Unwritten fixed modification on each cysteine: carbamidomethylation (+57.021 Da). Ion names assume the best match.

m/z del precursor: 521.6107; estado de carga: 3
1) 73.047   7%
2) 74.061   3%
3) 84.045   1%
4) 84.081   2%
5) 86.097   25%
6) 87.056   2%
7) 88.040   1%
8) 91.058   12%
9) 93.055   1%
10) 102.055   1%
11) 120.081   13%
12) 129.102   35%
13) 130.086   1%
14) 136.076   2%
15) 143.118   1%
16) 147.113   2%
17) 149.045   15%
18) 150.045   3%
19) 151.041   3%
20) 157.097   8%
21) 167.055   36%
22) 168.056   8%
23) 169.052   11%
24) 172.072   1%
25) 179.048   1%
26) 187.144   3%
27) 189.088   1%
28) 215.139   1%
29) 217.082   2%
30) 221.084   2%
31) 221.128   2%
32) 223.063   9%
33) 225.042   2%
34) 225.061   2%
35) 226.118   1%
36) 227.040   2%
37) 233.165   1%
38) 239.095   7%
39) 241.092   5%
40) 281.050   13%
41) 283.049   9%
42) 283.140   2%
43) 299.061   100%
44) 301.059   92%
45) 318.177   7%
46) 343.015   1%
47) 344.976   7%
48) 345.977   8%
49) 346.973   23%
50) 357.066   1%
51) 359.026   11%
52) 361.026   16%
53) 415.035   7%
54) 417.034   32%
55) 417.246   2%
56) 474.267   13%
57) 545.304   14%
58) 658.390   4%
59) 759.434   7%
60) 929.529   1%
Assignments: 74.061 [y1^2], 84.081 [immonium K-NH3], 86.097 [immonium L/I], 87.056 [immonium N], 88.040 [immonium D], 120.081 [immonium F], 129.102 [a2], 130.086 [y1-NH3], 147.113 [y1], 157.097 [b2], 318.177 [y3], 417.246 [y4], 474.267 [y5], 545.304 [y6], 658.390 [y7], 759.434 [y8]
Candidates, best first:
* GVDTFNGLTLAGVGNK, probability 0.99
Modified residues: none | Chemical formula: C68H111N19O23 | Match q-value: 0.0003 | Measured neutral mass: 1561.810 Da | Residues whose order the peaks leave open: G1-V2, D3-L8, G14-N15

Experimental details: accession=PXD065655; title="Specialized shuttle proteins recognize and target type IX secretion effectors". Taxon: Flavobacterium johnsoniae. The sample: strain: CJ1827 (streptomycin-resistant derivative of ATCC 17061); material: cell lysate; medium: Casitone Yeast Extract (CYE); extract: anti-GFP co-immunoprecipitation after DSSO cross-linking. Protein cleavage by trypsin. Instrument used: Q Exactive Plus. Fragments with a clear isotope pattern were recalculated as singly charged ions.